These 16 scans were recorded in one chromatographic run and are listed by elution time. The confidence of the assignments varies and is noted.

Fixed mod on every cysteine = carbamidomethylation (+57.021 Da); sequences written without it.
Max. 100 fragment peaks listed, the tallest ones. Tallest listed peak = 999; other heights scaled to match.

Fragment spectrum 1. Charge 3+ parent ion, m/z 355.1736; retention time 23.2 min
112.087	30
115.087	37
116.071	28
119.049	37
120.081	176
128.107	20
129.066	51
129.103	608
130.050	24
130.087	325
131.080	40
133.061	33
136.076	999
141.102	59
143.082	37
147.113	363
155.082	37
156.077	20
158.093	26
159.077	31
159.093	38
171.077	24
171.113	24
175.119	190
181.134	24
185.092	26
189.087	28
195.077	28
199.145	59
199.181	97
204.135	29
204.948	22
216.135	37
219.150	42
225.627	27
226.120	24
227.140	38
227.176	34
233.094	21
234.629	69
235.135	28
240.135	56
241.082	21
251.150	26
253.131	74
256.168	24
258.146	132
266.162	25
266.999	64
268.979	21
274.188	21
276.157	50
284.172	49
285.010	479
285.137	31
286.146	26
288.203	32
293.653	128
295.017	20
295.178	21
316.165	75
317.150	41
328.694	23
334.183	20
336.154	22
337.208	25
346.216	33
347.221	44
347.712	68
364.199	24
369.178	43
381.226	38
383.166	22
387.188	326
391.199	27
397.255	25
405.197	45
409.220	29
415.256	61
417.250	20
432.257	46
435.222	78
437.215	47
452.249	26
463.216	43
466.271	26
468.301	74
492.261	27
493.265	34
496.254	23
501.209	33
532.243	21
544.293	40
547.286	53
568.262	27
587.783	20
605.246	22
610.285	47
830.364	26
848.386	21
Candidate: KSDNSDELR
Confidence in the match: uncertain, 40%
Other contenders: something else - uncertain, 60%
Precursor neutral mass: 1062.499 Da
Peak assignments: 112.09 (imm. R-NH3), 158.09 (y1-NH3), 175.12 (y1), 216.14 (b2), 288.20 (y2), 417.25 (y3), 532.24 (b5), 830.36 (y7-H2O), 848.39 (y7)

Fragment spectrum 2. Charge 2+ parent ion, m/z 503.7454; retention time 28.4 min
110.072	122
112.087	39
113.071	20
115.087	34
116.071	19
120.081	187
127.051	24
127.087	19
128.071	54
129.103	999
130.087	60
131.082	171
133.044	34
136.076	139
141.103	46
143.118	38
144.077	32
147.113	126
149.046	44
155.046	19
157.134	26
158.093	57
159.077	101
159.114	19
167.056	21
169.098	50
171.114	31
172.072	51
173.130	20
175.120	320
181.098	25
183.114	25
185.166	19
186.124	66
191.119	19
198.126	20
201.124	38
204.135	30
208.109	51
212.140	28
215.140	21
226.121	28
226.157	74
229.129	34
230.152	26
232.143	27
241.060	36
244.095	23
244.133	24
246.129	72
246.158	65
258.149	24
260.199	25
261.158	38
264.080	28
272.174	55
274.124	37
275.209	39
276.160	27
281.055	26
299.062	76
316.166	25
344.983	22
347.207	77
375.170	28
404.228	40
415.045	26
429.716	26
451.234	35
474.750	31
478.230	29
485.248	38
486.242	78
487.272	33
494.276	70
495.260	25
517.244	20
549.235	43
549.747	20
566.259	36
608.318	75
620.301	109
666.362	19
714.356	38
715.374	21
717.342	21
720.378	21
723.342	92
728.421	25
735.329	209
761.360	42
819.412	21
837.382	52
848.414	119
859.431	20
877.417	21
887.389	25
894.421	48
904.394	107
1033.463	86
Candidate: SALDDTTQR
Confidence in the match: favoured, 75%
Other contenders: something else - outside chance, 25%
Precursor neutral mass: 1005.476 Da
Peak assignments: 112.09 (imm. R-NH3), 131.08 (a2), 158.09 (y1-NH3), 159.08 (b2), 175.12 (y1), 244.13 (y4-H2O^2), 404.23 (y3), 620.30 (y5), 735.33 (y6), 848.41 (y7)
Apparently also in the isolation window: NGNDNFTAR [z=2] - 172.07 (b2), 246.16 (y2), 347.21 (y3), 494.28 (y4), 608.32 (y5), 723.34 (y6), 837.38 (y7)

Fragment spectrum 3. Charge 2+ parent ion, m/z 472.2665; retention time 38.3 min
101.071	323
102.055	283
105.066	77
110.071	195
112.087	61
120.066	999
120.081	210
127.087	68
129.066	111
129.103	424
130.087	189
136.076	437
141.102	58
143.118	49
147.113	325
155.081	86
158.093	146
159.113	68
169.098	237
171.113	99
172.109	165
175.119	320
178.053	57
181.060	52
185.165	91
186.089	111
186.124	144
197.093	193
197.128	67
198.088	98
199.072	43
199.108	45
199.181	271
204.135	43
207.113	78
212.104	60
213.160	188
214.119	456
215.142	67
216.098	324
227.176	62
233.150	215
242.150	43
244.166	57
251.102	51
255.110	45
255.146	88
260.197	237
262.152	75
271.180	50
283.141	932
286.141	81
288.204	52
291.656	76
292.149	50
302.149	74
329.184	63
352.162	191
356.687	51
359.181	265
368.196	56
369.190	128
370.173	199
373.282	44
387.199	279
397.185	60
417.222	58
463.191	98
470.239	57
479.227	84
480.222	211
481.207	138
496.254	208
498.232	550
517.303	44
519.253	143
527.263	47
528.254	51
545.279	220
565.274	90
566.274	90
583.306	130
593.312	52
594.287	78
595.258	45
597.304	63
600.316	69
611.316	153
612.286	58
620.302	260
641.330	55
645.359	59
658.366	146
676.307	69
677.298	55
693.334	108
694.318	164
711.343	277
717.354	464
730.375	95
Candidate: LLPTQESR
Confidence in the match: favoured, 75%
Other contenders: something else - outside chance, 25%
Precursor neutral mass: 942.518 Da
Peak assignments: 101.07 (imm. Q), 102.06 (imm. E), 112.09 (imm. R-NH3), 158.09 (y1-NH3), 175.12 (y1), 199.18 (a2), 227.18 (b2), 262.15 (y2), 359.18 (y6^2), 519.25 (y4), 620.30 (y5), 717.35 (y6)

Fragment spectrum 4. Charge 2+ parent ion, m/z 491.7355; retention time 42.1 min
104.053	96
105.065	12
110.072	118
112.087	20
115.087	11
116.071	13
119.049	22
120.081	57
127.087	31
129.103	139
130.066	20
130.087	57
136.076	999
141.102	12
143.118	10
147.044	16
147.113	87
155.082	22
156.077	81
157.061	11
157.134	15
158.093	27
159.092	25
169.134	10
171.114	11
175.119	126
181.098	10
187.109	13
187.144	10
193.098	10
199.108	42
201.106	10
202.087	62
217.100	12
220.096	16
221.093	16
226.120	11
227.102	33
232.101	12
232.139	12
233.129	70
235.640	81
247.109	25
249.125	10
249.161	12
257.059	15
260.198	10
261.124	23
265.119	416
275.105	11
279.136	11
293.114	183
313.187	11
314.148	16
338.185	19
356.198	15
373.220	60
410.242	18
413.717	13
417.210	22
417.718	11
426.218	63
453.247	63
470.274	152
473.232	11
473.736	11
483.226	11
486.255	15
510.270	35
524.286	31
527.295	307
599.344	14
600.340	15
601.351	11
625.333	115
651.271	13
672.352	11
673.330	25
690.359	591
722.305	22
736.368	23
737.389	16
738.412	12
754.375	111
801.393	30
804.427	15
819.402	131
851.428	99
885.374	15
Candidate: YEYGPPTR
Confidence in the match: probable, 95%
Calculated mass: 981.4556 Da
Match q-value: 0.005
Protein: Splicing factor arginine/serine-rich 6 (SFRS6, Q0ZAL8)
Organism: Bombyx mori
Precursor neutral mass: 981.456 Da
Peak assignments: 112.09 (imm. R-NH3), 127.09 (int(GP-CO)), 136.08 (imm. Y), 155.08 (int(GP)), 158.09 (y1-NH3), 171.11 (int(PT-CO)), 175.12 (y1), 181.10 (int(PT-H2O)), 193.10 (int(YG-CO)), 199.11 (int(PT)), 221.09 (int(YG)), 235.64 (y4^2), 265.12 (a2), 275.11 (b2-H2O), 293.11 (b2), 356.20 (y3-NH3), 373.22 (y3), 453.25 (y4-NH3), 470.27 (y4), 483.23 (parent-NH3^2), 510.27 (y5-NH3), 527.30 (y5), 672.35 (y6-H2O), 673.33 (y6-NH3), 690.36 (y6), 801.39 (y7-H2O), 819.40 (y7)

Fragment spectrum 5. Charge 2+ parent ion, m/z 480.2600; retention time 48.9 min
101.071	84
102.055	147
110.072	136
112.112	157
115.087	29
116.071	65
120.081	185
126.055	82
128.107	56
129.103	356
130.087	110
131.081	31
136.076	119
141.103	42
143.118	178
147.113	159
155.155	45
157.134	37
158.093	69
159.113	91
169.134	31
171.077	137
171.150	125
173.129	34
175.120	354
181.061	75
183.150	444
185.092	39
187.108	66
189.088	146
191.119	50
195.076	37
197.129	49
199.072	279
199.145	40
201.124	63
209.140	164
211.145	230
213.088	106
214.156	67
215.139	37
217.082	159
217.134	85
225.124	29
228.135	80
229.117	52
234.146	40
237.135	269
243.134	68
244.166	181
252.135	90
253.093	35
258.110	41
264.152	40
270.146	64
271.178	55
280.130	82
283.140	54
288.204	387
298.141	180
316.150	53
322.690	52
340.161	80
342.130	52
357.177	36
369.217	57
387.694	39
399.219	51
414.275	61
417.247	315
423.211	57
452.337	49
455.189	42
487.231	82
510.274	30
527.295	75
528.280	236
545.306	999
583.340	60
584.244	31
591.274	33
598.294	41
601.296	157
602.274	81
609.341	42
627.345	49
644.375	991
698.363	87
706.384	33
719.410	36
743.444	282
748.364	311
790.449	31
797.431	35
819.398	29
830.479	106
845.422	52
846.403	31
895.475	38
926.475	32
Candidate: ESVVQEIR
Confidence in the match: secure, 99%
Calculated mass: 958.5084 Da
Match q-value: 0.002
Precursor neutral mass: 958.505 Da
Peak assignments: 101.07 (imm. Q), 102.06 (a1), 158.09 (y1-NH3), 159.11 (int(SV-CO)), 171.15 (int(VV-CO)), 175.12 (y1), 187.11 (int(SV)), 189.09 (a2), 199.07 (b2-H2O), 199.15 (int(VV)), 215.14 (int(EI-CO)), 217.08 (b2), 225.12 (int(EI-H2O)), 228.14 (int(VQ)), 243.13 (int(EI)), 258.11 (int(QE)), 264.15 (y4-H2O^2), 271.18 (y2-NH3), 288.20 (y2), 298.14 (b3-H2O), 316.15 (b3), 322.69 (y5^2), 357.18 (int(VQE)), 417.25 (y3), 527.30 (y4-H2O), 528.28 (y4-NH3), 545.31 (y4), 627.35 (y5-NH3), 644.38 (y5), 743.44 (y6), 830.48 (y7)

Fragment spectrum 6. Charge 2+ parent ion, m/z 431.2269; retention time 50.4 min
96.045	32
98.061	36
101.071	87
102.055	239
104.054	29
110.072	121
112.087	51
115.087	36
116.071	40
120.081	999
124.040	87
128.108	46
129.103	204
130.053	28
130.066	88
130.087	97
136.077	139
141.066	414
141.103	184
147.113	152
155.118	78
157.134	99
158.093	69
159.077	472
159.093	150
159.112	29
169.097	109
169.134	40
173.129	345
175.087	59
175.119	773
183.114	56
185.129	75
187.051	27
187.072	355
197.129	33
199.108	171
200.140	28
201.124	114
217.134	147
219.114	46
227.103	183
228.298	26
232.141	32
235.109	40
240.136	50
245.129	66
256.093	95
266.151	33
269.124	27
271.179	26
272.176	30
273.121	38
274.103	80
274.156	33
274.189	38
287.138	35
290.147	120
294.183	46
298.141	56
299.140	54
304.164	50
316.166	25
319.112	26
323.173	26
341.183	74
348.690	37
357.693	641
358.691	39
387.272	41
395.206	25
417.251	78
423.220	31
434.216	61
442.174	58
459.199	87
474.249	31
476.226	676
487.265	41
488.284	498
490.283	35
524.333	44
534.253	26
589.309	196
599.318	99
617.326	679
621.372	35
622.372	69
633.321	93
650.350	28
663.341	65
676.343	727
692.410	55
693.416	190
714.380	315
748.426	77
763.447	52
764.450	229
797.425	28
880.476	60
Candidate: FPEAIER
Confidence in the match: probable, 95%
Calculated mass: 860.4392 Da
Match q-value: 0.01
Precursor neutral mass: 860.439 Da
Peak assignments: 102.06 (imm. E), 112.09 (imm. R-NH3), 120.08 (imm. F), 158.09 (y1-NH3), 175.12 (y1), 217.13 (a2), 245.13 (b2), 287.14 (y2-NH3), 298.14 (int(PEA)), 304.16 (y2), 348.69 (y6-H2O^2), 357.69 (y6^2), 417.25 (y3), 488.28 (y4), 599.32 (y5-H2O), 617.33 (y5), 714.38 (y6)

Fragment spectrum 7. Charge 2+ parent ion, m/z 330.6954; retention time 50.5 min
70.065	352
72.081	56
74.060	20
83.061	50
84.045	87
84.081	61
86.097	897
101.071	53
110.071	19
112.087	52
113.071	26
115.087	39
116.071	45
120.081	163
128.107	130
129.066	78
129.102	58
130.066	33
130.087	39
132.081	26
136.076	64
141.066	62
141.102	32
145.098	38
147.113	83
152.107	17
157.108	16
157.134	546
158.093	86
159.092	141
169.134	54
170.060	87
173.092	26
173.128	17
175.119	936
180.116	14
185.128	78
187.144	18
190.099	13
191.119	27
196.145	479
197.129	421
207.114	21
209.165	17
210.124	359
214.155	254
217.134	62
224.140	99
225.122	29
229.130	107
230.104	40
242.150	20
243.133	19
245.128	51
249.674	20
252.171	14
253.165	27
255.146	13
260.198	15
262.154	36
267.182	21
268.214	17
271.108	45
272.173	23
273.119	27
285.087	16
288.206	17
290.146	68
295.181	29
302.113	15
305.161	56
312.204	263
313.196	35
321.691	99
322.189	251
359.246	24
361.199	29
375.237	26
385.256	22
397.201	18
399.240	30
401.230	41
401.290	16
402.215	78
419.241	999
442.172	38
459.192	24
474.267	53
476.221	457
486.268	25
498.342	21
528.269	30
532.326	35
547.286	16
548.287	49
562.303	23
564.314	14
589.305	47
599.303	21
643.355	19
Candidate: none found
Precursor neutral mass: 659.376 Da

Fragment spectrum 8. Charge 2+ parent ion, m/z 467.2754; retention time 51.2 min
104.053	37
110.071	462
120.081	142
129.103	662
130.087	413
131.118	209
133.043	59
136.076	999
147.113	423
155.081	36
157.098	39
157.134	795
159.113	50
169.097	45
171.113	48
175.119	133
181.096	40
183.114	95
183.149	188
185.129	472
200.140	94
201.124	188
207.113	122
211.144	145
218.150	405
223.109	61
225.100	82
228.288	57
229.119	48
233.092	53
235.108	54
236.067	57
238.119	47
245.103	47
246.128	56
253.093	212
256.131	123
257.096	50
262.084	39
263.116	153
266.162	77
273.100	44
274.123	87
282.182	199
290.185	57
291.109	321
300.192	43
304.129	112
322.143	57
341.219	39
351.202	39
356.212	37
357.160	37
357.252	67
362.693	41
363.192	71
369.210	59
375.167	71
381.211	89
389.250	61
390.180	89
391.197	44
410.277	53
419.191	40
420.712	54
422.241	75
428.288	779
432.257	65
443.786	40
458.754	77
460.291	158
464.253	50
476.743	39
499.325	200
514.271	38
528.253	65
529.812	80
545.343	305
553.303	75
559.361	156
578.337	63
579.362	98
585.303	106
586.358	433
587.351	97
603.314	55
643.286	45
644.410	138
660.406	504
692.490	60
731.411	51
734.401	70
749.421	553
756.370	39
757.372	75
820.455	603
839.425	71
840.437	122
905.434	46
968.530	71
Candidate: IAYSAPIAK
Confidence in the match: secure, 99%
Calculated mass: 932.5331 Da
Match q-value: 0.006
Precursor neutral mass: 932.536 Da
Peak assignments: 129.10 (y1-H2O), 130.09 (y1-NH3), 136.08 (imm. Y), 147.11 (y1), 157.13 (a2), 169.10 (int(AP)), 183.15 (int(PI-CO)), 185.13 (b2), 200.14 (y2-H2O), 201.12 (y2-NH3), 207.11 (int(AY-CO)), 211.14 (int(PI)), 218.15 (y2), 235.11 (int(AY)), 238.12 (int(SAP-H2O)), 256.13 (int(SAP)), 282.18 (int(API)), 304.13 (int(AYS-H2O)), 322.14 (int(AYS)), 410.28 (y4-H2O), 419.19 (int(YSAP)), 428.29 (y4), 499.33 (y5), 585.30 (b6-H2O), 586.36 (y6), 603.31 (b6), 731.41 (y7-H2O), 749.42 (y7), 820.46 (y8)

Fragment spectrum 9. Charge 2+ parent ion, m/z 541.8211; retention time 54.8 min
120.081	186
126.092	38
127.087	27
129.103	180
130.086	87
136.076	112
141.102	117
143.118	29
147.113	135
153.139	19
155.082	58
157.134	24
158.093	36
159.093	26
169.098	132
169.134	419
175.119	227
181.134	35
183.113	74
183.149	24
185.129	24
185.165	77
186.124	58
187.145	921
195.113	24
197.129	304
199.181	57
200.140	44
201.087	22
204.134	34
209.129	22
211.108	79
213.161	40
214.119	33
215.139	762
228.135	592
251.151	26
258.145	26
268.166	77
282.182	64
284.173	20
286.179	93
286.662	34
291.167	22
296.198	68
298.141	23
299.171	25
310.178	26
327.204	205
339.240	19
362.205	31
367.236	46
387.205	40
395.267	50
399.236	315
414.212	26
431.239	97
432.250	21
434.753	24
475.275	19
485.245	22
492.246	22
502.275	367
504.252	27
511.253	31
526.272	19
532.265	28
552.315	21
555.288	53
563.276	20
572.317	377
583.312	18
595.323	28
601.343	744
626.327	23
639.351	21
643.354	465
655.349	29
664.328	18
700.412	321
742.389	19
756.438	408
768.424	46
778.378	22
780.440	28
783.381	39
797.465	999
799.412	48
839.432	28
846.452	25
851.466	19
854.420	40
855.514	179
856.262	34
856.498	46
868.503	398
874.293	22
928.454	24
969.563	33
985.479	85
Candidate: TLAPVVANAAR
Confidence in the match: secure, 98%
Calculated mass: 1081.6244 Da
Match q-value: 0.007
Precursor neutral mass: 1081.628 Da
Peak assignments: 141.10 (int(AP-CO)), 157.13 (int(LA-CO)), 158.09 (y1-NH3), 169.10 (int(AP)), 175.12 (y1), 185.13 (int(LA)), 187.15 (a2), 197.13 (b2-H2O), 215.14 (b2), 268.17 (b3-H2O), 282.18 (int(LAP)), 286.18 (b3), 296.20 (int(PVV)), 367.24 (int(APVV)), 399.24 (y8^2), 414.21 (y4-NH3), 431.24 (y4), 434.75 (y9^2), 485.25 (y5-NH3), 502.28 (y5), 552.32 (int(PVVANA)), 601.34 (y6), 700.41 (y7), 780.44 (y8-NH3), 797.47 (y8), 868.50 (y9)

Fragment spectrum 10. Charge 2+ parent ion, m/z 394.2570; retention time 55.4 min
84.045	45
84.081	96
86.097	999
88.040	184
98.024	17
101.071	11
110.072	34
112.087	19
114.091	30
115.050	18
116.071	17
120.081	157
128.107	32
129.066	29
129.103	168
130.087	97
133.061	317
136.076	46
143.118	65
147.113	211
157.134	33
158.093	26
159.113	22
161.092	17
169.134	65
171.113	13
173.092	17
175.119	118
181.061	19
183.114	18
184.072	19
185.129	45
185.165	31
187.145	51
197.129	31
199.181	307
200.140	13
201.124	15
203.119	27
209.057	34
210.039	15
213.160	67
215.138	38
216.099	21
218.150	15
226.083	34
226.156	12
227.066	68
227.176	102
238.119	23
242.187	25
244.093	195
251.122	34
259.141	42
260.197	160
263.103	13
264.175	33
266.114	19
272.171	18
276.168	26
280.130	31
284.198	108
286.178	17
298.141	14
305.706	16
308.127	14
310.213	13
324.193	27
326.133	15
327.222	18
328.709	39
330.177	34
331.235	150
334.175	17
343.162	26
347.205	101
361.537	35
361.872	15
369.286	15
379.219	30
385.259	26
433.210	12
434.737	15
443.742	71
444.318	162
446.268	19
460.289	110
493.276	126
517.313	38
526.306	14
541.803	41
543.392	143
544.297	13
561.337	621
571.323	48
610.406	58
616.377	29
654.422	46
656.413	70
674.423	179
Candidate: ILTLATR
Confidence in the match: secure, 98%
Calculated mass: 786.4963 Da
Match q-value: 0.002
Protein: Aminopeptidase (101744117, A0A8R1WJ70)
Organism: Bombyx mori
Precursor neutral mass: 786.499 Da
Peak assignments: 86.10 (imm. L/I), 112.09 (imm. R-NH3), 158.09 (y1-NH3), 175.12 (y1), 199.18 (a2), 227.18 (b2), 259.14 (y2-NH3), 276.17 (y2), 286.18 (int(TLA)), 310.21 (b3-H2O), 328.71 (y6-H2O^2), 330.18 (y3-NH3), 347.21 (y3), 460.29 (y4), 561.34 (y5), 656.41 (y6-H2O), 674.42 (y6)

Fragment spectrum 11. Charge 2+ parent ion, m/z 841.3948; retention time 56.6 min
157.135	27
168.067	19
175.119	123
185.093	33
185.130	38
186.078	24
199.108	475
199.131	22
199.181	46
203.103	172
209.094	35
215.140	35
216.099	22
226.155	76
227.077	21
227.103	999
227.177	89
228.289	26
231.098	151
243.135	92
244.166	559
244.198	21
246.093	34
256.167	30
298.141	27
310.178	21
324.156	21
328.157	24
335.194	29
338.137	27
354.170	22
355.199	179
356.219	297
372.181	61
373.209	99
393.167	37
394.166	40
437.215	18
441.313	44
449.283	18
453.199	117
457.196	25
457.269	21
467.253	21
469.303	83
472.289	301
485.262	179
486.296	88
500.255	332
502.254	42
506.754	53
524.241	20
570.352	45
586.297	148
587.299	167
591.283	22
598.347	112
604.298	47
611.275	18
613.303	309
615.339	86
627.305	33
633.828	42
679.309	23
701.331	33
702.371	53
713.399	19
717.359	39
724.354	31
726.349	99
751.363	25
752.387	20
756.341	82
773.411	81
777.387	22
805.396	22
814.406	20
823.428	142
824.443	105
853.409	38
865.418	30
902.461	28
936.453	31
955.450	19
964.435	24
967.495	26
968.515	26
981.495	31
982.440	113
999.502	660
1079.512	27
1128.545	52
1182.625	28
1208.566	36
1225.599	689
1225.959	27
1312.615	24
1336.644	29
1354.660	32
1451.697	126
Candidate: no peptide assigned
Precursor neutral mass: 1680.775 Da

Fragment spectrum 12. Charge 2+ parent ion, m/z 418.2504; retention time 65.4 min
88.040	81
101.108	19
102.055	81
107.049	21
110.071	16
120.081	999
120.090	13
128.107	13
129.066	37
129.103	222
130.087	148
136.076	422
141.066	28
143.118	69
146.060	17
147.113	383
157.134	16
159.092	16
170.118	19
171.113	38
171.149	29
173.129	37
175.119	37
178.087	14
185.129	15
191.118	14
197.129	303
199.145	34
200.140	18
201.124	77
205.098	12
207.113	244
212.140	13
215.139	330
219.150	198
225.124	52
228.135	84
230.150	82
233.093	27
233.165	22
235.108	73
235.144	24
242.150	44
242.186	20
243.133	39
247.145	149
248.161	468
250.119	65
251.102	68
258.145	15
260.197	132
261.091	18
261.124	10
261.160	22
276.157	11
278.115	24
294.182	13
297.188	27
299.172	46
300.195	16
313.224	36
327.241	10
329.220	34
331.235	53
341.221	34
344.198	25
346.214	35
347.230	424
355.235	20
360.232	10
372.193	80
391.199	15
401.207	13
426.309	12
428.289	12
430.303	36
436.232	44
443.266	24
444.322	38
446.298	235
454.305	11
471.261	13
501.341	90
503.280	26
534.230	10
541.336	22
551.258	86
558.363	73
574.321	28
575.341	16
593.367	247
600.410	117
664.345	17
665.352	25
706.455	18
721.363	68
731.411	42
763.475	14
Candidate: ELFVVTK
Confidence in the match: probable, 95%
Calculated mass: 834.4851 Da
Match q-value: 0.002
Protein: NADP-dependent oxidoreductase domain-containing protein (A0A8R2AHP3)
Organism: Bombyx mori
Precursor neutral mass: 834.486 Da
Peak assignments: 101.11 (imm. K), 102.06 (a1), 120.08 (imm. F), 129.10 (y1-H2O), 130.09 (y1-NH3), 147.11 (y1), 171.15 (int(VV-CO)), 173.13 (int(VT-CO)), 199.15 (int(VV)), 201.12 (int(VT)), 215.14 (a2), 219.15 (int(FV-CO)), 225.12 (b2-H2O), 230.15 (y2-H2O), 233.17 (int(LF-CO)), 243.13 (b2), 247.15 (int(FV)), 248.16 (y2), 261.16 (int(LF)), 297.19 (y5^2), 300.20 (int(VVT)), 329.22 (y3-H2O), 346.21 (int(FVV)), 347.23 (y3), 360.23 (int(LFV)), 372.19 (b3-H2O), 428.29 (y4-H2O), 446.30 (y4), 471.26 (b4-H2O), 593.37 (y5), 706.46 (y6)

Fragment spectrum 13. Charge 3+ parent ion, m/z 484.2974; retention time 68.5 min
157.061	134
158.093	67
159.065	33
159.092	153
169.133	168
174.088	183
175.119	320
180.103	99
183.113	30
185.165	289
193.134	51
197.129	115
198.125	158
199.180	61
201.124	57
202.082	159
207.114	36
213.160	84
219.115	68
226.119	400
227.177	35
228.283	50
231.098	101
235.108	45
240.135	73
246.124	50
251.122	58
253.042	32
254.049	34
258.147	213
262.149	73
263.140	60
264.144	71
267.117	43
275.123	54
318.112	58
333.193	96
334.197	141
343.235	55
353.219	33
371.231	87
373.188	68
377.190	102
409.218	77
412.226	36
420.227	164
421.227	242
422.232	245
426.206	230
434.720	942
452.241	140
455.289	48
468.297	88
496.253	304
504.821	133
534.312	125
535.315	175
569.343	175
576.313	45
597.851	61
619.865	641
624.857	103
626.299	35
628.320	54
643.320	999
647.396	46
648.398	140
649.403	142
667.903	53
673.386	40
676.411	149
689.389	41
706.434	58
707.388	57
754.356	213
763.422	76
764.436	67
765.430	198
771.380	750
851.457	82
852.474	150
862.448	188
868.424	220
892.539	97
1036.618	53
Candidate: VLTEVSVVRPPVR
Confidence in the match: secure, 98%
Calculated mass: 1449.8667 Da
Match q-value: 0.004
Protein: Heparan-alpha-glucosaminide N-acetyltransferase (A0A8R2M444)
Organism: Bombyx mori
Precursor neutral mass: 1449.870 Da
Peak assignments: 158.09 (y1-NH3), 175.12 (y1), 185.17 (a2), 213.16 (b2), 455.29 (y8^2), 468.30 (y4), 504.82 (y9^2), 569.34 (y10^2), 619.87 (y11^2), 667.90 (y12-NH3^2), 676.41 (y12^2), 706.43 (y6-NH3), 892.54 (y8-NH3)

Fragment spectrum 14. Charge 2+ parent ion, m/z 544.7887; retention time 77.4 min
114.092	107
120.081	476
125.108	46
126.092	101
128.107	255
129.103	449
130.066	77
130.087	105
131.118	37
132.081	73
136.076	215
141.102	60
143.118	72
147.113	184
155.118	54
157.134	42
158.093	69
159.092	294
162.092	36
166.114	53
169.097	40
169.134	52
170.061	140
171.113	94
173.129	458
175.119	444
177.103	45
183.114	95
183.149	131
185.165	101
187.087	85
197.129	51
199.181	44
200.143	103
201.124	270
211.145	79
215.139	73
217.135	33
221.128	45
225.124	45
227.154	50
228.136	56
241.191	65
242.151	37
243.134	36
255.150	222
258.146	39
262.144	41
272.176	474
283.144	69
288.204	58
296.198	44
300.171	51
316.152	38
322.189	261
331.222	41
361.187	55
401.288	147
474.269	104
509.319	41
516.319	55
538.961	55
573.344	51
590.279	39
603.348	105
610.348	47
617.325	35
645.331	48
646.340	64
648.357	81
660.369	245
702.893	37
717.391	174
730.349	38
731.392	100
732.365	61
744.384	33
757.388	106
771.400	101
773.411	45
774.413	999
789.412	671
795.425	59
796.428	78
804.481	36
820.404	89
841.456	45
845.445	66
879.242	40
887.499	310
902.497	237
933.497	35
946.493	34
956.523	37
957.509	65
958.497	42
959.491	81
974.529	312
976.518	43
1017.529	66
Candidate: WIESVIGER
Confidence in the match: secure, 98%
Calculated mass: 1087.5662 Da
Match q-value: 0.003
Protein: Transgelin (732975, Q1HPV5)
Organism: Bombyx mori
Precursor neutral mass: 1087.563 Da
Peak assignments: 158.09 (y1-NH3), 159.09 (imm. W), 175.12 (y1), 272.18 (a2), 300.17 (b2), 316.15 (int(ESV)), 361.19 (y3), 474.27 (y4), 660.37 (y6), 771.40 (y7-H2O), 789.41 (y7), 902.50 (y8)

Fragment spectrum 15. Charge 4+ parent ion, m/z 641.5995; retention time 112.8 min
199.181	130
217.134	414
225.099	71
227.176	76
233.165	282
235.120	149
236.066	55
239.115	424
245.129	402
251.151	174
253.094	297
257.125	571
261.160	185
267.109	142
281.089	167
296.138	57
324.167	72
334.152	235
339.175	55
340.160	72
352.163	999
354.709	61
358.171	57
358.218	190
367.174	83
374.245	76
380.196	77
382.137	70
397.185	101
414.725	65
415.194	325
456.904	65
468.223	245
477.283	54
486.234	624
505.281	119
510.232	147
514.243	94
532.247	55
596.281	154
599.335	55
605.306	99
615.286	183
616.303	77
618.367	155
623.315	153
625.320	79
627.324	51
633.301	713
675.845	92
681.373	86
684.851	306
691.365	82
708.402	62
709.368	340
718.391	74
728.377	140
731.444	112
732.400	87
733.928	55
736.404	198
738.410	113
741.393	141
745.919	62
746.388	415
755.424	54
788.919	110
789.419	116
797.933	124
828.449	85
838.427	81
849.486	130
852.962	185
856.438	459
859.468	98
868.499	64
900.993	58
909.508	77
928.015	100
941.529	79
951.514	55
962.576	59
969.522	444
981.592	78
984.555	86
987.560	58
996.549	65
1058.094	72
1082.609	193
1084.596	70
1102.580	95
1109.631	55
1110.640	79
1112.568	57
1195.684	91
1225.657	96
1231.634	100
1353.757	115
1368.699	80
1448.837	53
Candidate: unidentified
Precursor neutral mass: 2562.369 Da

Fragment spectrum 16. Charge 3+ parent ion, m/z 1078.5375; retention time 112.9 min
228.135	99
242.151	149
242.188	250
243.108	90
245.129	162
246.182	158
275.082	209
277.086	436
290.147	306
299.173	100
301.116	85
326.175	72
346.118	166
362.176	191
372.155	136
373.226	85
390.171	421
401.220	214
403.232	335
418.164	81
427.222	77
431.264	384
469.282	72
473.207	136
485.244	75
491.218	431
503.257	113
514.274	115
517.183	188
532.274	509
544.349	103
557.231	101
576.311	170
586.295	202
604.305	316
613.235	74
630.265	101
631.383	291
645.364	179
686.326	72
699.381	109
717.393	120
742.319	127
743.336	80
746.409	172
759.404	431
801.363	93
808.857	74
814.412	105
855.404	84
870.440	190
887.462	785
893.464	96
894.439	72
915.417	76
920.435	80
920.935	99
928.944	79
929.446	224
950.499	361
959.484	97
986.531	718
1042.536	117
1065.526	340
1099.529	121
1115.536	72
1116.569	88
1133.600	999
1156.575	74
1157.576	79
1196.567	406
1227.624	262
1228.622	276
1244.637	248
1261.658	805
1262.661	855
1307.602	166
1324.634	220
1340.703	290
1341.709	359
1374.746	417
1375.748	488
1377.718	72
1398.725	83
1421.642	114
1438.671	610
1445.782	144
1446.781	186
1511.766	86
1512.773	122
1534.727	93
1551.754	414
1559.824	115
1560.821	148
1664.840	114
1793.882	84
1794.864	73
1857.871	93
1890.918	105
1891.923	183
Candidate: no reliable match
Precursor neutral mass: 3232.591 Da

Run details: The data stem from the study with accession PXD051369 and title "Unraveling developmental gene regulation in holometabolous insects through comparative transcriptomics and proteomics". Origin (species): Bombyx mori. Developmental time course of the silkworm Bombyx mori covering egg, larval, pupal and adult stages, profiled by paired proteomics and 3' RNA-seq from the same whole-animal samples. Five pooled replicates per timepoint were measured by label-free single-shot proteomics to characterise stage-specific protein dynamics and compare them with transcripts and with Drosophila melanogaster. Sample details: material: whole animal; time: pupa, day 3 post-pupation; stage: pupa. Enzymatic digestion was performed using trypsin. Fragment spectra were generated by HCD and measured on Orbitrap Exploris 480.